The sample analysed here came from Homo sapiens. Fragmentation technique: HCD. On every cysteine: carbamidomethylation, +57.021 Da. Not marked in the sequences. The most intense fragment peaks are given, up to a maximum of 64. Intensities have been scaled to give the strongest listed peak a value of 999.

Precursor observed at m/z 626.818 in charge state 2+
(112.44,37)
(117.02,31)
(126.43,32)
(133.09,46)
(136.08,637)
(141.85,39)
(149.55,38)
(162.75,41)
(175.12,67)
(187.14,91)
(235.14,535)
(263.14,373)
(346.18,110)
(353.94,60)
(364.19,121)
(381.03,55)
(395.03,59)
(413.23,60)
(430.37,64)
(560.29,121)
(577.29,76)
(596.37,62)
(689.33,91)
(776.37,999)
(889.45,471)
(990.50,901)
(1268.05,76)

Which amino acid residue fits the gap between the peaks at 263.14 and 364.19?
They sit 101.05 apart, and that matches threonine (T) (residue mass 101.05).

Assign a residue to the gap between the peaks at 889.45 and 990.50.
It works out to 101.05, which fits threonine (T) (residue mass 101.05).

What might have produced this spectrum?
VYTLSEFTHR (confident)

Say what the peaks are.
776.37 is y6, 990.50 is y8, 136.08 is imm(Y), 235.14 is a2, 889.45 is y7, 263.14 is b2, 560.29 is y4, 364.19 is b3, 346.18 is b3-H2O, 689.33 is y5, 577.29 is y9 2+, 175.12 is y1, 413.23 is y3

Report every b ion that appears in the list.
b2 and b3.